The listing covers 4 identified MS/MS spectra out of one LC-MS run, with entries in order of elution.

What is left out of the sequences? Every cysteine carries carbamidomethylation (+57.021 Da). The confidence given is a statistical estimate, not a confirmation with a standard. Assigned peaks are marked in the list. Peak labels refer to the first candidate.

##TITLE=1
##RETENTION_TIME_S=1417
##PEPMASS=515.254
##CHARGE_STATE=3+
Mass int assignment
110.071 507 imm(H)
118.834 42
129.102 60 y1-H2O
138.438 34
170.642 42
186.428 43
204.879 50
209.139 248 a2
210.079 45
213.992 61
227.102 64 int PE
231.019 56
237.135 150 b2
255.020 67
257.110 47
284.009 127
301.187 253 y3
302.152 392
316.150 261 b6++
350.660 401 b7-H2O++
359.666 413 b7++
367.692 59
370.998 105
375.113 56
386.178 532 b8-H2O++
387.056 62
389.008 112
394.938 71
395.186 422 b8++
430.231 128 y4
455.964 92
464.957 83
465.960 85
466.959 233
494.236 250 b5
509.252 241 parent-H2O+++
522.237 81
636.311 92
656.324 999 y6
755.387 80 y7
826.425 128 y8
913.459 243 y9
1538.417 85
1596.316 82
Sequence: HVEAGHSAVPEEGPK (0.99)
Intensity explained: 70%; Backbone bonds with an ion: 8 of 14; Residues the ladder does not order: H1-V2, E3-G5, P10-E11, G13-K15

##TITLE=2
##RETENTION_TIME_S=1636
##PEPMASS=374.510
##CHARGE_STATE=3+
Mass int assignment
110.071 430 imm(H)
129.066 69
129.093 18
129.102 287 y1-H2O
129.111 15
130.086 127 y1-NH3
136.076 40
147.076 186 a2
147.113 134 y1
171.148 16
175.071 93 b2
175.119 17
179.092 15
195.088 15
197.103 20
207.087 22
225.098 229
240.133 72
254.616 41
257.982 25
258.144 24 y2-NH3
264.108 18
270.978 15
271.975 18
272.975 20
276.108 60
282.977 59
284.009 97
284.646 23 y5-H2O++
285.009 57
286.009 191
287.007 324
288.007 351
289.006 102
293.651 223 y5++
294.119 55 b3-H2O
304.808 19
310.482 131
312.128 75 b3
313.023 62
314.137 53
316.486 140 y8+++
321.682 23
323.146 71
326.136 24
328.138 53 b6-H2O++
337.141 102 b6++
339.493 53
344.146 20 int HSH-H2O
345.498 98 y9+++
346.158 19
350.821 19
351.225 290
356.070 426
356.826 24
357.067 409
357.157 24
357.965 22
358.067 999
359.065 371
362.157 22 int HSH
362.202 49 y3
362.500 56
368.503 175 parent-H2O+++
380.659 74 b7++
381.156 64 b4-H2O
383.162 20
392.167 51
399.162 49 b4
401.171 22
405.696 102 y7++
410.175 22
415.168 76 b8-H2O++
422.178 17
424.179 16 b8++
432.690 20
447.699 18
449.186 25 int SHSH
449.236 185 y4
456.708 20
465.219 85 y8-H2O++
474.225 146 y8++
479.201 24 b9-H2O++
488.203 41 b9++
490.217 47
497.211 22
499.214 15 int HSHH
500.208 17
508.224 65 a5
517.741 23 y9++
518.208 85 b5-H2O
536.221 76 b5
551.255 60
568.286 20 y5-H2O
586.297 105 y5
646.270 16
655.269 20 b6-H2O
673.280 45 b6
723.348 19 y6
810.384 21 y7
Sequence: SSHSHHSSQK (0.90)
Intensity explained: 41%; Backbone bonds with an ion: 9 of 9; Residues the ladder does not order: none

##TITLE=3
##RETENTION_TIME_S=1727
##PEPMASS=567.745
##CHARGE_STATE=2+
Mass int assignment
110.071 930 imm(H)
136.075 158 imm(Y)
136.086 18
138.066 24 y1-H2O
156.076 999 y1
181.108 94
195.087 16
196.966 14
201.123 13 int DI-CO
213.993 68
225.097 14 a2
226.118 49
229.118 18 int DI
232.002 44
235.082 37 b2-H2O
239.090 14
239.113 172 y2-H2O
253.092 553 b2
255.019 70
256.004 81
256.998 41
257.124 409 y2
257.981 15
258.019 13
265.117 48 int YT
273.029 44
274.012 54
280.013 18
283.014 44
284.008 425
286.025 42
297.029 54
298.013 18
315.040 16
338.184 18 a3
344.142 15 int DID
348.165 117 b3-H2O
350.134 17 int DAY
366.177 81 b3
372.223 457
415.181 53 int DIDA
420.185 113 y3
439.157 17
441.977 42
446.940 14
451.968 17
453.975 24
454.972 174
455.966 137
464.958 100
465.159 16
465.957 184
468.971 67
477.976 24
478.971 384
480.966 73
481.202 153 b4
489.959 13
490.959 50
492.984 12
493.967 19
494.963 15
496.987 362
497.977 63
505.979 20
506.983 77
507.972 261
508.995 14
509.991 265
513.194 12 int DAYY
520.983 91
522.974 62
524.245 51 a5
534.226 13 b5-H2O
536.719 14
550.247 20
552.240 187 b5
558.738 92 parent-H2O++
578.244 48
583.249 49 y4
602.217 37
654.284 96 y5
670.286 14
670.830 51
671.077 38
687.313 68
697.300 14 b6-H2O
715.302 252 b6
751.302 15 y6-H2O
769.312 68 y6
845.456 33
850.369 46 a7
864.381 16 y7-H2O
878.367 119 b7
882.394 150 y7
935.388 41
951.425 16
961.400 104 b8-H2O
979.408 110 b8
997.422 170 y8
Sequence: HDIDAYYTH (0.99)
Intensity explained: 54%; Backbone bonds with an ion: 8 of 8; Residues the ladder does not order: none

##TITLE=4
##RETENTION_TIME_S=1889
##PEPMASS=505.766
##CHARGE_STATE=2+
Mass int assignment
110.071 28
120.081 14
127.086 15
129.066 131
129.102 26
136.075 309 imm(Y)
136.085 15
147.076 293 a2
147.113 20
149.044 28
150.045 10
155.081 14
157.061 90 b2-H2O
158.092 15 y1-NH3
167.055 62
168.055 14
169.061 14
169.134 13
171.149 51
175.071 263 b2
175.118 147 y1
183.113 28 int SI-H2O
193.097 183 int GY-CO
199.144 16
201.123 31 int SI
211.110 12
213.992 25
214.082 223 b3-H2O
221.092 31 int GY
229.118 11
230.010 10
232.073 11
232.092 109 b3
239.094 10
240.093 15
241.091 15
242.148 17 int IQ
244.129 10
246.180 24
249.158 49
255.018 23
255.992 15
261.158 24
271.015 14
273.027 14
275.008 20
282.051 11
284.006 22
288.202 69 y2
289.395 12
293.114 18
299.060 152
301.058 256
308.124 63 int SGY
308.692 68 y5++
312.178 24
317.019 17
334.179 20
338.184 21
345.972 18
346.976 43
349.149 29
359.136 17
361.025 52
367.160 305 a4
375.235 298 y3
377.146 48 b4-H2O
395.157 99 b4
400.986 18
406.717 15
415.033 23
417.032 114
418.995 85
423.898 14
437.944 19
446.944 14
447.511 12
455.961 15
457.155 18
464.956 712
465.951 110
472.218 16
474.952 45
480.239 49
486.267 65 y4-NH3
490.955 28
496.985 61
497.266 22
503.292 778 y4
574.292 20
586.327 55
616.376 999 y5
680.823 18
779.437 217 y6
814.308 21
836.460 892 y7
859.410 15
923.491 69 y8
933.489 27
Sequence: SSGYIQSIR (0.99)
Intensity explained: 65%; Backbone bonds with an ion: 8 of 8; Residues the ladder does not order: none

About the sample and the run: The sample analysed here came from Homo sapiens. How were the ions fragmented? By HCD.